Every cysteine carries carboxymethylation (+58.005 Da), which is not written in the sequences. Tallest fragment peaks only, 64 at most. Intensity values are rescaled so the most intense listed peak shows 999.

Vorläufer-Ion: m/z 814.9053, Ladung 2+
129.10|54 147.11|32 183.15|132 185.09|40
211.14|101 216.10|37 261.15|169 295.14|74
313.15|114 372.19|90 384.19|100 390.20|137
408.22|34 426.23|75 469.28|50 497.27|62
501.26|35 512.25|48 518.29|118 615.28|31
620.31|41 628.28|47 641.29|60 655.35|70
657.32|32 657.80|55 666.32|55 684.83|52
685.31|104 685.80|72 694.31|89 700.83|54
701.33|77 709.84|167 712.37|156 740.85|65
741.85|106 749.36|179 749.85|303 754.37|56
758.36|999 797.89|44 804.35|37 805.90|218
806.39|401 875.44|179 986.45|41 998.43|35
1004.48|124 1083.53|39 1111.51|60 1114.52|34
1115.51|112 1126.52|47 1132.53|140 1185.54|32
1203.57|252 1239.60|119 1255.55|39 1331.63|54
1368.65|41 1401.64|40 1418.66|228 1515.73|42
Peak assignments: 758.36 = y13 2+ | 806.39 = parent-NH3 2+ | 749.85 = y13-NH3 2+ | 1203.57 = y10 | 1418.66 = y12 | 805.90 = parent-H2O 2+ | 749.36 = y13-H2O 2+ | 875.44 = y7 | 261.15 = y2 | 709.84 = y12 2+ | 712.37 = y6 | 1132.53 = y9 | 390.20 = y3 | 183.15 = a2 | 1004.48 = y8 | 1239.60 = b11 | 518.29 = y4 | 313.15 = internal-PSQ | 1115.51 = y9-NH3 | 741.85 = b13 2+ | 211.14 = b2 | 384.19 = internal-PSQA | 372.19 = y3-H2O | 701.33 = y12-NH3 2+ | 426.23 = b4 | 295.14 = internal-PSQ-H2O | 655.35 = y5 | 497.27 = b5 | 1111.51 = b10 | 641.29 = internal-PSQAQE | 754.37 = b7 | 657.80 = y11-NH3 2+ | 666.32 = y11 2+ | 1331.63 = y11 | 700.83 = y12-H2O 2+ | 129.10 = y1-H2O | 684.83 = b12 2+ | 469.28 = a5 | 512.25 = internal-PSQAQ | 1515.73 = y13 | 620.31 = b11 2+ | 1368.65 = b12 | 1401.64 = y12-NH3 | 185.09 = internal-PS | 216.10 = internal-SQ | 501.26 = y4-NH3 | 408.22 = b4-H2O | 1114.52 = y9-H2O | 657.32 = y11-H2O 2+ | 147.11 = y1
Match: IPSQAQEYGHKENK
P(correct): 99%
Molecular formula: C70H109N21O24 | Calculated monoisotopic mass: 1627.7954 Da | Precursor mass error: +0.4 ppm | Matched intensity: 89% | Protein match: Semenogelin-2 (SEMG2, Q02383) | Species: Homo sapiens | Neutral mass: 1627.796 Da

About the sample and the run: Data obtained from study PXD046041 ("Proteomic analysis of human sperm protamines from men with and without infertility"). Organism: Homo sapiens. Hypotonic sperm lysis, reduction/alkylation, HCl acid extraction and TCA precipitation of protamines; SDS-PAGE protamine 1/2 bands digested with trypsin, chymotrypsin or elastase; nanoLC C18 30 min gradient, Orbitrap Fusion Lumos data-dependent MS/MS. Conditions of this sample: material: sperm; extract: acid-extracted protamines, gel bands of protamine 1 and 2. Peptides were produced with trypsin as the protease. These spectra were measured on Orbitrap Fusion Lumos.